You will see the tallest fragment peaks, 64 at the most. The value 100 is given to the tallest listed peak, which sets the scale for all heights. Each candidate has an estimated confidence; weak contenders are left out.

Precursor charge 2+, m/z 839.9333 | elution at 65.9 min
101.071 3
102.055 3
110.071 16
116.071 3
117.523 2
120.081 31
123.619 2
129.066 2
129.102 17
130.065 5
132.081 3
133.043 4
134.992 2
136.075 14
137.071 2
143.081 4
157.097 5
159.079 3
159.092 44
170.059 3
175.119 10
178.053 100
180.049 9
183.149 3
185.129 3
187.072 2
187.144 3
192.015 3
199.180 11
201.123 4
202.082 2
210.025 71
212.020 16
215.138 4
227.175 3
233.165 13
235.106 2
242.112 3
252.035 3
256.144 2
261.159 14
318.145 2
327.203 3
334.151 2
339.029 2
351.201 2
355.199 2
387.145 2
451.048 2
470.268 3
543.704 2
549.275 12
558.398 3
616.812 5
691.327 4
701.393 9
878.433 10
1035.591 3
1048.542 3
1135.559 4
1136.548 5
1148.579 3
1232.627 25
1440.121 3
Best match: IFWPSGITIDYPNR
Certainty: 0.99
Modified residues: none | Chemical formula: C80H115N19O21 | Calculated monoisotopic mass: 1677.8515 Da | Cleavages seen: 7 of 13 | Precursor neutral mass: 1677.852 Da
Explained peaks:
* 175.119 = y1
* 549.275 = y4
* 878.433 = y7
* 1048.542 = y9
* 1135.559 = y10
* 1232.627 = y11
* 616.812 = y11²⁺
* 261.159 = b2
* 233.165 = a2
* 242.112 = internal PSG
* 355.199 = internal PSGI
* 120.081 = imm(F)
* 136.075 = imm(Y)
* 159.092 = imm(W)

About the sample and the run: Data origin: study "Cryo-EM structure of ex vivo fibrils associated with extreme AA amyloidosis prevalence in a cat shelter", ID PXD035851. This one is from Felis catus. Recorded for this sample: strain: domestic short hair; material: kidney; health: AA amyloidosis with renal failure; setting: animal shelter. Digestion of the proteins employed trypsin. Instrument used: Q Exactive. Fragmentation used: HCD.